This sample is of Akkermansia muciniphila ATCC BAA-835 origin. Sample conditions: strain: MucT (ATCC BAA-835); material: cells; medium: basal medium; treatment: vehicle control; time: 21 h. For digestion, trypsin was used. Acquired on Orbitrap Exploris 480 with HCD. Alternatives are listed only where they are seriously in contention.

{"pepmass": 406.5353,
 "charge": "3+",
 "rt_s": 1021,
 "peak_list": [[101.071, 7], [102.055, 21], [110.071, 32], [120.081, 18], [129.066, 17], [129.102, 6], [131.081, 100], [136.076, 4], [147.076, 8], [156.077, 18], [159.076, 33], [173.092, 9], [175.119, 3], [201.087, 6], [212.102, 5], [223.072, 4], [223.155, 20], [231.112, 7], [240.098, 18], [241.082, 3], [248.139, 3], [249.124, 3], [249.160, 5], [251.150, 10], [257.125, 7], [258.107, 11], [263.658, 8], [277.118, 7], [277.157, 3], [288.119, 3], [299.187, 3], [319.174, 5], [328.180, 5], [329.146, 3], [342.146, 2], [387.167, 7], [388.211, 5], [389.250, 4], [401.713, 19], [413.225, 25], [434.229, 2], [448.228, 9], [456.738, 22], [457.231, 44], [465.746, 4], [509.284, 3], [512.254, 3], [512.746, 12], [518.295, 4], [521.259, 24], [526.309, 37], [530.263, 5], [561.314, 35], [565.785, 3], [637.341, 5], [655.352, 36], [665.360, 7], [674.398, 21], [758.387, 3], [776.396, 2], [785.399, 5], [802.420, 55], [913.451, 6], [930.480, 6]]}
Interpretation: SAEQFEIRTH
How sure: secure, 99%
Calculated monoisotopic mass: 1216.5836 Da
Precursor error: +0.3 ppm
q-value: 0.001
Organism: Akkermansia muciniphila
Neutral mass: 1216.584 Da
Specificity: one end was not made by the enzyme
Order not fixed by the main ion series: none
Fragment ions: 156.077 y1, 257.125 y2, 129.066 y2(2+), 413.225 y3, 526.309 y4, 263.658 y4(2+), 655.352 y5, 328.180 y5(2+), 802.420 y6, 401.713 y6(2+), 930.480 y7, 465.746 y7(2+), 530.263 y8(2+), 565.785 y9(2+), 159.076 b2, 288.119 b3, 509.284 y4-17, 637.341 y5-18, 319.174 y5-18(2+), 785.399 y6-17, 913.451 y7-17, 456.738 y7-18(2+), 457.231 y7-17(2+), 521.259 y8-18(2+), 131.081 a2, 173.092 internal AE-28, 201.087 internal AE, 240.098 internal EQ-18, 249.124 internal FE-28, 258.107 internal EQ, 277.118 internal FE, 329.146 internal AEQ, 101.071 imm(Q), 102.055 imm(E), 110.071 imm(H), 120.081 imm(F)